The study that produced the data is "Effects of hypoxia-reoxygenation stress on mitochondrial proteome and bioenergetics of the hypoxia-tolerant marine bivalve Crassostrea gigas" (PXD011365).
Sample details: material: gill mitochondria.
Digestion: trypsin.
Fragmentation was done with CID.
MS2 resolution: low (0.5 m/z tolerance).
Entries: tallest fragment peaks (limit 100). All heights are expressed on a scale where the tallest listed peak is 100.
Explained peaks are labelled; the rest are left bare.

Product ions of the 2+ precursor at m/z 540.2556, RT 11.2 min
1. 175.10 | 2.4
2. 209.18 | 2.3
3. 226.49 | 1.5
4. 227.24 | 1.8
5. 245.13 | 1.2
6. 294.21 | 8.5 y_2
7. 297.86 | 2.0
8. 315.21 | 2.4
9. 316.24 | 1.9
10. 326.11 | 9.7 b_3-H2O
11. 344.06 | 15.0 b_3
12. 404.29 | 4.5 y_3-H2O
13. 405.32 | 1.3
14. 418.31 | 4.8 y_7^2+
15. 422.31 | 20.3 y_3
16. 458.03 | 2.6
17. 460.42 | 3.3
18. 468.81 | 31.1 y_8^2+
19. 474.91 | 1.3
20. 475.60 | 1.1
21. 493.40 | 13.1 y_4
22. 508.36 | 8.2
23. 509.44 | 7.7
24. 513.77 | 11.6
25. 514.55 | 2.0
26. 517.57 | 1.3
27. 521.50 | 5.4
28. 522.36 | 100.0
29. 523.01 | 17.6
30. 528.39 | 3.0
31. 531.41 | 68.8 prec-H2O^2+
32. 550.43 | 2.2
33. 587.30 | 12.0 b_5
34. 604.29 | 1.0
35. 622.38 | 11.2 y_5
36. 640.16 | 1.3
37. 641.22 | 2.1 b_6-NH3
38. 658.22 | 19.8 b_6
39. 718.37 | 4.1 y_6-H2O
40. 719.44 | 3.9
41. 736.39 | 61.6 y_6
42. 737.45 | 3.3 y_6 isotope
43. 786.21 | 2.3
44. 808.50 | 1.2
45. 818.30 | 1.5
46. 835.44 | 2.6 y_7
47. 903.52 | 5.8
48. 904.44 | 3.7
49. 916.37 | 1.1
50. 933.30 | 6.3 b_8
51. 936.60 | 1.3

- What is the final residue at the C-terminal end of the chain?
  Residue: lysine (K).

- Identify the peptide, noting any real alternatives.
  [Acetyl]-TTVNEAQM[Oxidation]K 0.99

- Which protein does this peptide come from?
  Mitochondrial import inner membrane translocase subunit (A0A8W8KG19), residues 2 to 10.